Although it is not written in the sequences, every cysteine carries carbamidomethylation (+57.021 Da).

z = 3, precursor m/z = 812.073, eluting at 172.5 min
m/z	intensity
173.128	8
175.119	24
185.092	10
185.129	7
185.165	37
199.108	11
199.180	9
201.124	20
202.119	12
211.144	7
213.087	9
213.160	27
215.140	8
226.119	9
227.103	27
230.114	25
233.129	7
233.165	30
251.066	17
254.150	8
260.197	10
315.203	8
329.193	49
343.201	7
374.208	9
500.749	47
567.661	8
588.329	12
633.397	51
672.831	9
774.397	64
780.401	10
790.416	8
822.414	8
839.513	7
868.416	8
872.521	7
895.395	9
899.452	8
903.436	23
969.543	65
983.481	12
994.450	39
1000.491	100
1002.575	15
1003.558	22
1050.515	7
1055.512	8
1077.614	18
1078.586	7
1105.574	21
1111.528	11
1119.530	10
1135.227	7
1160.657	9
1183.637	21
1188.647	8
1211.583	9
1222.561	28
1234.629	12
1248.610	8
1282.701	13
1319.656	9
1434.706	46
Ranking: {"VLIDIREYWMDPEGEMKPGR": 0.99}
Modified residues: none
Calculated mass: 2433.1821 Da
Intensity explained: 45%
Cleavages seen: 10 of 19
From protein: Activated RNA polymerase II transcriptional coactivator p15 (SUB1, P53999)
Residues: 81-100
Protein's organism: Homo sapiens
Residues the ladder does not order: V1-L2, I3-E7, M10-D11, G14-E15, M16-K17, P18-G19
Fragment annotation:
173.128	8	unknown
175.119	24	y1
185.092	10	int. DP-CO
185.129	7	unknown
185.165	37	a2
199.108	11	int. PE-CO
199.180	9	unknown
201.124	20	unknown
202.119	12	unknown
211.144	7	unknown
213.087	9	int. DP
213.160	27	b2
215.140	8	unknown
226.119	9	unknown
227.103	27	int. PE
230.114	25	unknown
233.129	7	unknown
233.165	30	unknown
251.066	17	unknown
254.150	8	unknown
260.197	10	unknown
315.203	8	unknown
329.193	49	y3
343.201	7	unknown
374.208	9	unknown
500.749	47	y9 2+
567.661	8	unknown
588.329	12	y5
633.397	51	unknown
672.831	9	unknown
774.397	64	y7
780.401	10	unknown
790.416	8	unknown
822.414	8	unknown
839.513	7	b7
868.416	8	unknown
872.521	7	unknown
895.395	9	unknown
899.452	8	unknown
903.436	23	y8
969.543	65	unknown
983.481	12	unknown
994.450	39	unknown
1000.491	100	y9
1002.575	15	b8
1003.558	22	unknown
1050.515	7	unknown
1055.512	8	unknown
1077.614	18	unknown
1078.586	7	unknown
1105.574	21	unknown
1111.528	11	y18 2+
1119.530	10	unknown
1135.227	7	unknown
1160.657	9	unknown
1183.637	21	unknown
1188.647	8	b9
1211.583	9	unknown
1222.561	28	unknown
1234.629	12	unknown
1248.610	8	unknown
1282.701	13	unknown
1319.656	9	unknown
1434.706	46	b11

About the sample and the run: Species: Homo sapiens. Experimental condition: material: colon mucosa biopsy; clinical group: rheumatoid arthritis, gastrointestinal healthy; method: label-free LC-MS/MS, Q Exactive Plus, positive DDA. Cleavage enzyme: trypsin. Frag. method: HCD.